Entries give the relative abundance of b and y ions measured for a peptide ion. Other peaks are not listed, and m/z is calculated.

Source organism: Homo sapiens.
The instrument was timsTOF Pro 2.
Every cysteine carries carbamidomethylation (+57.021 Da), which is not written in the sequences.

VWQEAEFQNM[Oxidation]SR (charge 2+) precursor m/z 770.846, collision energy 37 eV
409.186 34 y3
414.214 30 b3
523.229 31 y4
543.256 100 b4
614.293 28 b5
651.288 42 y5
743.336 3 b6
798.356 23 y6
927.399 27 y7
998.436 18 y8
1018.463 15 b8
1127.479 30 y9
1255.537 32 y10

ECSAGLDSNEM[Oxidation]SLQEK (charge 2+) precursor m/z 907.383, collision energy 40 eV
377.113 88 b3
404.214 73 y3
505.171 67 b5
517.298 100 y4
604.330 65 y5
618.255 7 b6
751.365 8 y6
880.408 79 y7
934.357 23 b9
994.451 35 y8
1081.483 91 y9
1196.510 79 y10
1524.685 67 y14

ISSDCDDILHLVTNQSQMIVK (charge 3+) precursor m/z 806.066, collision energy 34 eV
403.182 84 b4
578.751 80 b10++
618.364 94 y5
705.396 83 y6
793.267 100 b7
1007.508 78 y17++
1108.538 98 y19++
1135.543 51 b20++
1147.614 48 y10
1152.054 91 y20++
1260.698 72 y11

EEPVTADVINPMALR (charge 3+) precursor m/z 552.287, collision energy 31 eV
359.240 92 y3
490.281 50 y4
556.261 55 b5
587.333 100 y5
701.376 68 y6
814.460 58 y7
1028.556 36 y9

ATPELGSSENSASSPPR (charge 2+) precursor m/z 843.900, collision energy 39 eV
369.224 48 y3
399.187 54 b4
456.257 31 y4
512.271 100 b5
543.289 43 y5
569.293 32 b6
614.326 45 y6
656.325 52 b7
701.358 26 y7
743.357 30 b8
815.401 46 y8
986.443 41 b10
1031.475 41 y10
1118.507 35 y11
1175.529 36 y12
1288.613 11 y13
1318.576 42 b14
1514.708 29 y15

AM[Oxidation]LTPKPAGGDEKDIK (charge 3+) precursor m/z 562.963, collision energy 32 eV
632.361 59 y5
658.359 34 b6
714.345 91 b14++
804.410 100 y7
861.431 45 y8
1029.521 38 y10
1427.683 8 b14

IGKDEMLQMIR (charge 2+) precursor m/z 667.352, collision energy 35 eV
288.203 99 y2
414.235 54 b4
419.243 74 y3
547.302 100 y4
660.386 100 y5
674.318 29 b6
787.402 52 b7
791.427 54 y6
920.469 61 y7
1035.496 61 y8
1046.501 76 b9
1163.591 33 y9
1220.613 75 y10

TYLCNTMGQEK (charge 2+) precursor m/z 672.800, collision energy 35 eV
461.235 40 y4
592.276 89 y5
693.324 54 y6
807.367 25 y7
967.397 100 y8
1069.444 25 b9
1080.481 21 y9

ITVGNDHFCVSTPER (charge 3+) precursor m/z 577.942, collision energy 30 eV
215.139 4 b2
304.162 10 y2
371.229 11 b4
401.214 21 y3
498.234 15 y8++
502.262 13 y4
522.732 15 b9++
566.764 14 y9++
589.294 39 y5
624.277 17 y10++
681.299 13 y11++
688.362 14 y6
709.810 47 y12++
737.358 6 b7
759.344 100 y13++
809.868 41 y14++
848.393 29 y7
995.461 10 y8
1132.520 8 y9
1247.547 11 y10

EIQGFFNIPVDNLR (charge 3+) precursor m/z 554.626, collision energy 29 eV
428.214 75 b4
517.273 56 y4
575.282 72 b5
713.394 100 y6
722.351 81 b6

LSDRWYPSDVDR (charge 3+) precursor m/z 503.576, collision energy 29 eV
344.667 54 y6++
389.214 68 y3
459.727 36 b7++
472.251 40 b4
503.243 59 b8++
504.241 29 y4
591.273 26 y5
597.289 55 y9++
654.802 45 y10++
658.331 51 b5
688.326 100 y6
698.318 42 y11++
821.394 25 b6
851.389 12 y7
1037.469 28 y8
1120.506 16 b9

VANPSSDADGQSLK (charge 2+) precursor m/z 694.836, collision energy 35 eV
285.156 20 b3
347.229 83 y3
382.208 38 b4
647.336 55 y6
671.299 51 b7
718.373 47 y7
833.400 26 y8
920.432 24 y9
1007.464 70 y10
1104.517 100 y11
1218.560 63 y12

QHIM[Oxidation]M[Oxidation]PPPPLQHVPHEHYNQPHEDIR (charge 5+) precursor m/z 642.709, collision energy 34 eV
288.203 73 y2
337.143 100 b5++
379.209 44 b3
403.230 51 y3
526.244 53 b4
673.280 44 b5
766.384 35 y6
836.385 77 y13++
894.443 63 y7
1008.486 48 y8
1123.546 27 y18++

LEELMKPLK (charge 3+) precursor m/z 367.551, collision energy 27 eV
260.197 13 y2
357.250 100 y3
372.177 31 b3
485.345 28 y4
616.385 17 y5
729.469 22 y6